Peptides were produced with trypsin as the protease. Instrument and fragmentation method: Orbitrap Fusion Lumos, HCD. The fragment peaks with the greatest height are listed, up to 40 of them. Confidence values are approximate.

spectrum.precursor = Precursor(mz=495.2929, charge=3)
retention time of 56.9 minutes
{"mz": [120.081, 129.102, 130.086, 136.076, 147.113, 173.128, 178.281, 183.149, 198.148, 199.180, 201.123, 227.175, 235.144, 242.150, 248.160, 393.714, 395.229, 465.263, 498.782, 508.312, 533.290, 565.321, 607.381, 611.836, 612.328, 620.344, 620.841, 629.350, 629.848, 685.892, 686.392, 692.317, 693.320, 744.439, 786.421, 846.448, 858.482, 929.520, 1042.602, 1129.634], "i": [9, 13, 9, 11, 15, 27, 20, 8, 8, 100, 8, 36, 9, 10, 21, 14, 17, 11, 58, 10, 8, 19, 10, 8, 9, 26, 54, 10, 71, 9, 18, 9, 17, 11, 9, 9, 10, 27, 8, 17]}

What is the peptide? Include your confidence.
{"ILQSIANHVLFTK": "secure"}

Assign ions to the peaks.
| m/z | ion |
|---|---|
| 199.180 | a2 |
| 620.841 | y11-NH3^2+ |
| 227.175 | b2 |
| 929.520 | y8 |
| 173.128 | internal SI-CO |
| 620.344 | y11-H2O^2+ |
| 248.160 | y2 |
| 565.321 | y10^2+ |
| 1129.634 | y10 |
| 395.229 | y3 |
| 147.113 | y1 |
| 129.102 | y1-H2O |
| 465.263 | y8^2+ |
| 744.439 | y6 |
| 508.312 | y4 |
| 242.150 | internal LQ |
| 607.381 | y5 |
| 858.482 | y7 |
| 629.350 | y11^2+ |
| 685.892 | y12^2+ |
| 120.081 | immonium F |
| 130.086 | y1-NH3 |
| 201.123 | internal SI |
| 1042.602 | y9 |